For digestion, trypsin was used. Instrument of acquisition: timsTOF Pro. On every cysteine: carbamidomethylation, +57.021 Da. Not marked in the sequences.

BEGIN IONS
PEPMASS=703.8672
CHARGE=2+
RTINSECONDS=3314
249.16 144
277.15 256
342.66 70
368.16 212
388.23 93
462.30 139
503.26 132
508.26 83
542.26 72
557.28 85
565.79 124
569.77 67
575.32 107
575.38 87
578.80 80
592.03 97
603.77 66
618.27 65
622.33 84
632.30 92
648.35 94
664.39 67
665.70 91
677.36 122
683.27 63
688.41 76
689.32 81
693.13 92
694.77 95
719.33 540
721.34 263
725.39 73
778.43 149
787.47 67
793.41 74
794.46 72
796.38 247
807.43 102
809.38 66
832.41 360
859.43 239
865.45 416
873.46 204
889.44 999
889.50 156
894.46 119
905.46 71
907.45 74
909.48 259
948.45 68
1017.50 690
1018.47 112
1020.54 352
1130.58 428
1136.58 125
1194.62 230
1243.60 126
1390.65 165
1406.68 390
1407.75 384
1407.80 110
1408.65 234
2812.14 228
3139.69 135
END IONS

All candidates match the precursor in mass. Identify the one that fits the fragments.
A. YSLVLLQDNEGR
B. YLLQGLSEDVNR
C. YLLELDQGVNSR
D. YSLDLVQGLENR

B, sequence YLLQGLSEDVNR.

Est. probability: 0.99
Identified fragments: {"y8": 889.44, "y9": 1017.50, "y6": 719.33, "y10": 1130.58, "y7": 832.41, "b2": 277.15, "a2": 249.16, "y4": 503.26, "y10(2+)": 565.79, "b5": 575.32, "y3": 388.23, "y5": 632.30, "y10-NH3(2+)": 557.28, "y11(2+)": 622.33, "b6": 688.41}